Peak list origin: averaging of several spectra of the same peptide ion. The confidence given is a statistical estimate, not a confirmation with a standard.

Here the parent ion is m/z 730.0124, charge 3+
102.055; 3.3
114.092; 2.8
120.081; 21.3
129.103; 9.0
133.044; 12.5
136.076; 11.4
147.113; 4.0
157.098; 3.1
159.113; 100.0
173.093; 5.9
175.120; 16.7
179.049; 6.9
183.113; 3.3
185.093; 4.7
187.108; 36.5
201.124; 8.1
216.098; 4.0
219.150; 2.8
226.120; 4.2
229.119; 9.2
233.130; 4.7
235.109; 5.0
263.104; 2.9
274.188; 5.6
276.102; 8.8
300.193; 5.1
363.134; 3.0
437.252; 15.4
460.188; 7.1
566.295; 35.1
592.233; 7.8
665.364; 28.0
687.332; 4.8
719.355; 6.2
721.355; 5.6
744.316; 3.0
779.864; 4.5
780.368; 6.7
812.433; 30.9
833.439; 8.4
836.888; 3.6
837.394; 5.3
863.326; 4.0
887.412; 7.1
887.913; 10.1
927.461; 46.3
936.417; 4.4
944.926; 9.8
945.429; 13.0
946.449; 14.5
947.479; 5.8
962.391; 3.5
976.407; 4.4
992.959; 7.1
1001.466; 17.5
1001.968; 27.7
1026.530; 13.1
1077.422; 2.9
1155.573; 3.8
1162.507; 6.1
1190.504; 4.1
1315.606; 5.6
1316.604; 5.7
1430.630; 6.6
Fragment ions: y1 = 175.120 | y2 = 274.188 | y3 = 437.252 | y4 = 566.295 | y5 = 665.364 | y6 = 812.433 | y7 = 927.461 | y8 = 1026.530 | y9 = 1155.573 | y10 = 1315.606 | y11 = 1430.630 | y12++ = 779.864 | y13++ = 836.888 | y14++ = 887.412 | y15++ = 944.926 | y16++ = 1001.466 | b2 = 187.108 | b3 = 300.193 | b10 = 1162.507 | y15-NH3++ = 936.417 | y16-NH3++ = 992.959 | a2 = 159.113 | internal-LD-CO = 201.124 | internal-TN = 216.098 | internal-LD = 229.119 | internal-DF-CO = 235.109 | internal-DF = 263.104 | Imm-E = 102.055 | Imm-F = 120.081 | Imm-C(cam) = 133.044 | Imm-Y = 136.076 | y12++ M+1 = 780.368 | y13++ M+1 = 837.394 | y14++ M+1 = 887.913 | y15++ M+1 = 945.429 | y16++ M+1 = 1001.968 | y10 M+1 = 1316.604
Matches:
  SVLDTNKDC[Carbamidomethyl]EVDFVEYVR (prob. 99%)
Modified residues: carbamidomethylation on C9
Chemical formula: C94H146N24O34S
Monoisotopic mass: 2187.0154 Da
Backbone bonds with an ion: 16 of 17
Source protein: Protein S100-A3 (S100A3, P33764)
Organism: Homo sapiens

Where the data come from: The biological material was derived from Homo sapiens. The fragmentation method was HCD.